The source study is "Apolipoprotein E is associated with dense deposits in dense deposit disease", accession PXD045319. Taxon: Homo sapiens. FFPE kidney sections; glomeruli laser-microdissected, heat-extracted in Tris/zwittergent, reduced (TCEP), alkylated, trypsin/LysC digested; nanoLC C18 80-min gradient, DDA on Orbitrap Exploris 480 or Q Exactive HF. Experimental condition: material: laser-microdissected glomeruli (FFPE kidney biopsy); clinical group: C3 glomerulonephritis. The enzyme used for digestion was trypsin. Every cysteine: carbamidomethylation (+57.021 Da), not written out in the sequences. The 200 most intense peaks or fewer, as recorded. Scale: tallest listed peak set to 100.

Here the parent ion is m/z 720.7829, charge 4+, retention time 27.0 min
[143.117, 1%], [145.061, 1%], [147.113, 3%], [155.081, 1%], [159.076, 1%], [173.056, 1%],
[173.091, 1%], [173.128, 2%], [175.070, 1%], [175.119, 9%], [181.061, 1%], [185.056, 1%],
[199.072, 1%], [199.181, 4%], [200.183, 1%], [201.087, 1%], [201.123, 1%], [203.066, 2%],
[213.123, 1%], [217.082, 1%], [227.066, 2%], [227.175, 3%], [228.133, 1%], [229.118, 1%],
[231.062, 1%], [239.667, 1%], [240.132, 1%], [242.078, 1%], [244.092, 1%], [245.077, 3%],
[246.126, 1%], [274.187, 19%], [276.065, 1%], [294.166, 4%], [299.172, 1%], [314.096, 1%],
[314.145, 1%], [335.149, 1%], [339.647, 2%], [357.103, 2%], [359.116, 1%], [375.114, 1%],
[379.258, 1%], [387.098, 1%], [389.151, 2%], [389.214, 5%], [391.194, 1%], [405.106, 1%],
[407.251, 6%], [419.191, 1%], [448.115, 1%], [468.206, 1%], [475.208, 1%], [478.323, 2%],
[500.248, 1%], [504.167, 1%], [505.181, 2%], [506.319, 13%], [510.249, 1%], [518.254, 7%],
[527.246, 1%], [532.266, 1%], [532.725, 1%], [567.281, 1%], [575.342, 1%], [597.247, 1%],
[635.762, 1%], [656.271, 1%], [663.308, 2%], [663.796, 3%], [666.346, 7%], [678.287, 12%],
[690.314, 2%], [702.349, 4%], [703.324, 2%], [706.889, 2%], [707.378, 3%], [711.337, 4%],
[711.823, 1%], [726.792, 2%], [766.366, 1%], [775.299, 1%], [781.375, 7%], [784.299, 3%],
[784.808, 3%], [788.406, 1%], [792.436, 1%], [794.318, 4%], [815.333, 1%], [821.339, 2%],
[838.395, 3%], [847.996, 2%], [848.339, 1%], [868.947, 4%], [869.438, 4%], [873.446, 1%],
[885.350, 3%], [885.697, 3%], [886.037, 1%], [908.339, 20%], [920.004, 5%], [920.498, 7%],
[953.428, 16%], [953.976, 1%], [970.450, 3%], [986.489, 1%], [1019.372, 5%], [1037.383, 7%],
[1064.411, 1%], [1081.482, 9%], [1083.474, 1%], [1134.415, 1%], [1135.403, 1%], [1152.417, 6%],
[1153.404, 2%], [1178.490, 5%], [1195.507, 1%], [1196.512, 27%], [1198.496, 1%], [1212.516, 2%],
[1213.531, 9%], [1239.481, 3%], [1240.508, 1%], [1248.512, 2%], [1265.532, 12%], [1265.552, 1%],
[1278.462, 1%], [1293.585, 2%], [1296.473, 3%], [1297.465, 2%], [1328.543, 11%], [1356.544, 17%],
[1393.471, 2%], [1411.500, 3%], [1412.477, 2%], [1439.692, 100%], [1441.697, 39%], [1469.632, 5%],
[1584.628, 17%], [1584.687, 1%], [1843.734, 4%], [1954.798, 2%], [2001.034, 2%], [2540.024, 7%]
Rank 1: RHLVCN[+0.9840]GDQDCLDGSDEDDCEDVR - confident
Modified residues: deamidation on N6
Theoretical neutral mass: 2879.1029 Da
Precursor error: -0.1 ppm
Matched intensity: 46%
Bonds covered: 21 of 23
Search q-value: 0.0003
Protein's organism: Homo sapiens
Order not fixed by the main ion series: R1-H2
Peaks accounted for:
* 175.119 = y1
* 274.187 = y2
* 389.214 = y3
* 518.254 = y4
* 678.287 = y5
* 339.647 = y5²⁺
* 908.339 = y7
* 1037.383 = y8
* 1152.417 = y9
* 1296.473 = y11
* 1411.500 = y12
* 294.166 = b2
* 407.251 = b3
* 506.319 = b4
* 666.346 = b5
* 781.375 = b6
* 391.194 = b6²⁺
* 838.395 = b7
* 953.428 = b8
* 1081.482 = b9
* 1196.512 = b10
* 1356.544 = b11
* 1469.632 = b12
* 821.339 = b14²⁺
* 1843.734 = b16
* 500.248 = y4-H2O
* 775.299 = y6-H2O
* 1019.372 = y8-H2O
* 1134.415 = y9-H2O
* 1278.462 = y11-H2O
* 1393.471 = y12-H2O
* 468.206 = b8-H2O²⁺
* 532.725 = b9-NH3²⁺
* 1178.490 = b10-H2O
* 726.792 = b12-NH3²⁺
* 379.258 = a3
* 478.323 = a4
* 1328.543 = a11
* 145.061 = internal GS
* 173.056 = internal N[+0.9840]G
* 175.070 = internal SD-CO
* 185.056 = internal SD-H2O
* 201.123 = internal LD-CO
* 203.066 = internal SD
* 217.082 = internal DE-CO
* 227.066 = internal DE-H2O
* 229.118 = internal LD
* 231.062 = internal DD
* 244.092 = internal DQ
* 245.077 = internal DE
* 276.065 = internal CN[+0.9840]
* 375.114 = internal DGSD
* 387.098 = internal DCE-H2O
* 389.151 = internal DCL
* 405.106 = internal DCE
* 448.115 = internal CN[+0.9840]GD
* 510.249 = internal HLVC